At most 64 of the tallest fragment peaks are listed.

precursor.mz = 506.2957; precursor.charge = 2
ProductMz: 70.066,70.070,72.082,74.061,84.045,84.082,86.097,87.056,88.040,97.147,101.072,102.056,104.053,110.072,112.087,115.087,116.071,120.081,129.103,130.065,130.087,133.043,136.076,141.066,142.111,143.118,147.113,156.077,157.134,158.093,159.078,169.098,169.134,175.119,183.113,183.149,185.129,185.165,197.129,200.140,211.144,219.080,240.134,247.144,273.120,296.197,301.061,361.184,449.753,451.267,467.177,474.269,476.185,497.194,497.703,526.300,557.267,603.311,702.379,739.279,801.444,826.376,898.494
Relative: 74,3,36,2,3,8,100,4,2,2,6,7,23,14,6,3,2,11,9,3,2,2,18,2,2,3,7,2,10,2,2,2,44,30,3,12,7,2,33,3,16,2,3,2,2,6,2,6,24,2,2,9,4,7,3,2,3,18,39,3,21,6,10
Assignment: IPVVELADR, probability 99%
Modifications: none
Calculated mass: 1010.5760 Da
Precursor mass error: +0.8 ppm
Share of listed intensity explained: 74%
Bonds covered: 7 of 8
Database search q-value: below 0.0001
Source protein: Transcriptional regulator, AsnC family (Pden_4624, A1BAZ3)
Residues: 22-30
Precursor neutral mass: 1010.577 Da
Order not shown by the fragments: A7-D8
Peak identities: 86.097 is immonium L/I | 70.066 is immonium P | 169.134 is internal PV-CO | 702.379 is y6 | 72.082 is immonium V | 197.129 is internal PV | 175.119 is y1 | 449.753 is y8++ | 801.444 is y7 | 603.311 is y5 | 211.144 is b2 | 183.149 is a2 | 157.134 is internal LA-CO | 898.494 is y8 | 474.269 is y4 | 102.056 is immonium E | 185.129 is internal LA | 112.087 is immonium R-NH3 | 361.184 is y3 | 296.197 is internal PVV | 84.045 is immonium E-H2O | 273.120 is y2-NH3 | 158.093 is y1-NH3 | 88.040 is immonium D

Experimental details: Derived from Paracoccus denitrificans PD1222. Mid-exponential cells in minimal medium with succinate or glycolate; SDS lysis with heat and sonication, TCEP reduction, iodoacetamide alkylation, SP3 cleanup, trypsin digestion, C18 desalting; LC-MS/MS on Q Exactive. Sample conditions: strain: PD1222; material: cells; time: mid-exponential phase; extract: SDS lysate, tryptic peptides (SP3). Proteolysis was carried out with trypsin. Instrument used: Q Exactive.